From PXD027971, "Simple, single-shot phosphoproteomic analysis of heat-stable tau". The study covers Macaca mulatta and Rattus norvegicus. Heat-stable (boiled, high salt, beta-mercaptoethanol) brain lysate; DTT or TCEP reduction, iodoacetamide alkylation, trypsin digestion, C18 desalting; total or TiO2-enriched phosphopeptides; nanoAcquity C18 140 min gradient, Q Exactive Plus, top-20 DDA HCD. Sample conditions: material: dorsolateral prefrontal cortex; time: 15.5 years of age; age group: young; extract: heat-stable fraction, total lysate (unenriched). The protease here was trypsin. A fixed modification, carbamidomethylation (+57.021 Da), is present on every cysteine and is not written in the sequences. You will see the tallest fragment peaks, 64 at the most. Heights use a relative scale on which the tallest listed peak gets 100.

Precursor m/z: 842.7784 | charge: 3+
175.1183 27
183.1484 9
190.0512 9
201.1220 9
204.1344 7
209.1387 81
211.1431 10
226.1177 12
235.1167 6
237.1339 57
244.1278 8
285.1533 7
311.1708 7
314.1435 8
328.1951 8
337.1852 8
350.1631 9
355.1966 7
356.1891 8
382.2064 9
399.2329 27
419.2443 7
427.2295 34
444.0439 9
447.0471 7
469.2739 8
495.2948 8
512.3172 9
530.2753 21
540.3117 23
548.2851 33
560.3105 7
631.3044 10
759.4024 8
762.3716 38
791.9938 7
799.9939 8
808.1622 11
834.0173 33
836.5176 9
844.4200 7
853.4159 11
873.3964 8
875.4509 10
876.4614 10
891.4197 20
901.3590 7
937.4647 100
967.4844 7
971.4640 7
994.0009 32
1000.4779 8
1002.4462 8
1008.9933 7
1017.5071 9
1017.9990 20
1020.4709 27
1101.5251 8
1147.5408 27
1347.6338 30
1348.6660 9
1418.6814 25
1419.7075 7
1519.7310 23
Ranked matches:
* AAGGGLILPGSLTASLECVKEETPR	probable, 90%
Modified residues: only the fixed ones
Precursor mass error: -1.0 ppm
Intensity explained: 40%
Bond coverage: 11 of 24
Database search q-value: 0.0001
Taxon: Macaca mulatta
Observed mass: 2525.313 Da
Order not fixed by the main ion series: A1-G5, P9-L12, S15-L16, E17-V19, E21-P24
Fragment ions: 175.1183 (y1+ +R), 631.3044 (y5+), 759.4024 (y6+ +K), 1147.5408 (y9+ +ECV), 1347.6338 (y11+ +SL), 1418.6814 (y12+ +A), 1519.7310 (y13+ +T), 937.4647 (y17++), 994.0009 (y18++ +L), 314.1435 (b5+), 427.2295 (b6+ +L), 540.3117 (b7+ +I), 356.1891 (y3-NH3+), 1000.4779 (y8-H2O+), 399.2329 (a6+), 512.3172 (a7+), 285.1533 (internal GGGL), 355.1966 (internal LPGS)